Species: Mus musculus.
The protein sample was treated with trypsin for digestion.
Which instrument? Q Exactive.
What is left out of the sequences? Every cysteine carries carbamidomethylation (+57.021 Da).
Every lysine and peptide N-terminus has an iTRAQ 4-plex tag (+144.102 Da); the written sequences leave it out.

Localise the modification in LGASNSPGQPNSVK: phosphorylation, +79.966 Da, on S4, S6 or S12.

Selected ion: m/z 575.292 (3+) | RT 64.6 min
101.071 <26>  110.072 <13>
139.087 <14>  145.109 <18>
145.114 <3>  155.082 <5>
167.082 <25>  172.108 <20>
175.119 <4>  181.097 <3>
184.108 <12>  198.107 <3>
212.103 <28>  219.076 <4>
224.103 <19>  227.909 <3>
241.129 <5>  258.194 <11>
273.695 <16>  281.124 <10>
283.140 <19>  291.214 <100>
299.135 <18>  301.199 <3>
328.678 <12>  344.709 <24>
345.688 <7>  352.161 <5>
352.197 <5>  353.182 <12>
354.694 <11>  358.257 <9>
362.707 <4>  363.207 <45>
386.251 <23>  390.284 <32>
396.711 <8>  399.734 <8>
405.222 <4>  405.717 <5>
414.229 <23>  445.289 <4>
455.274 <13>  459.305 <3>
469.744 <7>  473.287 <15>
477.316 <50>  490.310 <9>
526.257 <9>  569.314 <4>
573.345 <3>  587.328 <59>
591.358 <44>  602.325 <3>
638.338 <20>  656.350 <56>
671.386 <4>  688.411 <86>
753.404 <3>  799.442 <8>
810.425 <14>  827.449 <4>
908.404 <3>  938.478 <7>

Localized to S6: LGASNS(ph)PGQPNSVK. S6 accounts for b4 at 473.287 and b5 at 587.328, which S4 cannot do. ion(s): y3 at 477.316, y4 at 591.358 and y5 at 688.411 | fits: S6 | does not fit: S12.

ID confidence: high
Marked peaks:
immonium Q 101.07
cleaved tag 145.11
int PG 155.08
int PN-CO 184.11
int PN 212.10
b1 258.19
int PNS-H2O 281.12
int PGQ 283.14
y1 291.21
int PNS 299.14
y5^2 344.71
a3 358.26
b3 386.25
y2 390.28
y6-H2O^2 399.73
a4 445.29
b4-H2O 455.27
y3-H2O 459.31
b4 473.29
y3 477.32
b5-H2O 569.31
y4-H2O 573.35
b5 587.33
y4 591.36
b6-H3PO4 656.35
y5-NH3 671.39
y5 688.41
b7-H3PO4 753.40
y6-NH3 799.44
b8-H3PO4 810.43
b8 908.40
b9-H3PO4 938.48